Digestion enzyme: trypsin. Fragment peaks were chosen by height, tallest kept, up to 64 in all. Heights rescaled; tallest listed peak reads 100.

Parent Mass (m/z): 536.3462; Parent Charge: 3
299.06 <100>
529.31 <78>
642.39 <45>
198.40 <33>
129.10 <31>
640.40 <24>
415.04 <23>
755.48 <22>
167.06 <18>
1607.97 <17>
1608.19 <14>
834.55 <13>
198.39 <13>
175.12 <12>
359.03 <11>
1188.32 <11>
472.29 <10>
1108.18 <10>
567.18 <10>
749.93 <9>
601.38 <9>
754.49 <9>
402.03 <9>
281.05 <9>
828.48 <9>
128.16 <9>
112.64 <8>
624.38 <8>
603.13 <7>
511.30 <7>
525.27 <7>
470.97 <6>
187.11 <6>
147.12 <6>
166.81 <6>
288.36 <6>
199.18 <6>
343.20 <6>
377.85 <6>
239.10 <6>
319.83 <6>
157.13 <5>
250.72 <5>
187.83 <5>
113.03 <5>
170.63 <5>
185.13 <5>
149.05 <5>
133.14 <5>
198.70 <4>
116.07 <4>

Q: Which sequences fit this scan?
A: {"LAITQLLVLLGSPIR": 0.99}

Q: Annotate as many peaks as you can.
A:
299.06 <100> ?
529.31 <78> y5
642.39 <45> y6
198.40 <33> ?
129.10 <31> ?
640.40 <24> b6
415.04 <23> ?
755.48 <22> y7
167.06 <18> ?
1607.97 <17> ?
1608.19 <14> ?
834.55 <13> b8-H2O
198.39 <13> ?
175.12 <12> y1
359.03 <11> ?
1188.32 <11> ?
472.29 <10> y4
1108.18 <10> ?
567.18 <10> ?
749.93 <9> ?
601.38 <9> ?
754.49 <9> ?
402.03 <9> ?
281.05 <9> ?
828.48 <9> ?
128.16 <9> ?
112.64 <8> ?
624.38 <8> y6-H2O
603.13 <7> ?
511.30 <7> y5-H2O
525.27 <7> ?
470.97 <6> ?
187.11 <6> ?
147.12 <6> ?
166.81 <6> ?
288.36 <6> ?
199.18 <6> ?
343.20 <6> internal-ITQ
377.85 <6> ?
239.10 <6> ?
319.83 <6> ?
157.13 <5> a2
250.72 <5> ?
187.83 <5> ?
113.03 <5> ?
170.63 <5> ?
185.13 <5> b2
149.05 <5> ?
133.14 <5> ?
198.70 <4> ?
116.07 <4> ?